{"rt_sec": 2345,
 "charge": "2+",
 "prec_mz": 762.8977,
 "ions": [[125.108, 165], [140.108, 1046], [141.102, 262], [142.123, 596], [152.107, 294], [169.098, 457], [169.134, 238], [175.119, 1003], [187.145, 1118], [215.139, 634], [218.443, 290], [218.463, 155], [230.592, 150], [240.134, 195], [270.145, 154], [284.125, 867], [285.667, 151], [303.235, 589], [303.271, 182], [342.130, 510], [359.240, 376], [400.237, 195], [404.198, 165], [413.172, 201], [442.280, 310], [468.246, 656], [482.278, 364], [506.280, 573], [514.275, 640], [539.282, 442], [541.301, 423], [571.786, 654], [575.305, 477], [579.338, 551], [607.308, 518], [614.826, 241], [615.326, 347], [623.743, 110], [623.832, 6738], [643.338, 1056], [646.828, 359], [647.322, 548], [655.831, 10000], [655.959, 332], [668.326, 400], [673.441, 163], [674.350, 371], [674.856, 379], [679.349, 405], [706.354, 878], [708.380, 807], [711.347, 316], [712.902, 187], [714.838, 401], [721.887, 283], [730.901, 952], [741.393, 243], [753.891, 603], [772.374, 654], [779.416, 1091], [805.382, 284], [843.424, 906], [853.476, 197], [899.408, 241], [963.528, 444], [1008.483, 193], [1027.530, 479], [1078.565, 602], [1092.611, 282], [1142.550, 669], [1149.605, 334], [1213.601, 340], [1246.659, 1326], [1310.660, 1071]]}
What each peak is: 141.102 -> int PA-CO, 169.098 -> int PA, 175.119 -> y1, 187.145 -> a2, 215.139 -> b2, 270.145 -> int TPA, 284.125 -> int PAD, 359.240 -> y2, 442.280 -> y3-CH4SO, 468.246 -> int PADK(prop), 506.280 -> y3, 514.275 -> y7++, 539.282 -> int PADK(prop)A, 571.786 -> y8++, 575.305 -> y9-CH4SO++, 579.338 -> y4-CH4SO, 607.308 -> y9++, 623.832 -> y10-CH4SO++, 643.338 -> y4, 646.828 -> y10-H2O++, 647.322 -> y10-NH3++, 655.831 -> y10++, 668.326 -> int PADK(prop)AE, 706.354 -> y11++, 708.380 -> y5-CH4SO, 730.901 -> parent-CH4SO++, 753.891 -> parent-H2O++, 772.374 -> y5, 779.416 -> y6-CH4SO, 843.424 -> y6, 1027.530 -> y7, 1078.565 -> y8-CH4SO, 1142.550 -> y8, 1149.605 -> y9-CH4SO, 1213.601 -> y9, 1246.659 -> y10-CH4SO, 1310.660 -> y10
Best hit: LTPADK(prop)AEHM(ox)K(prop)R - 90%
Modified residues: propionylation on K6, oxidation on M10 and propionylation on K11 | Source protein: Lipid droplet-regulating VLDL assembly factor AUP1 (AUP1, Q9Y679) | Protein's organism: Homo sapiens | Residues whose order the peaks leave open: none

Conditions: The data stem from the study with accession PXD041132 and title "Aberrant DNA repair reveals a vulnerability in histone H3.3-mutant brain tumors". The sample comes from Homo sapiens. Sample conditions: strain: U2OS; material: cells (histone gel bands from total extract). Digestion: trypsin. Data were collected with HCD fragmentation on Q Exactive HF.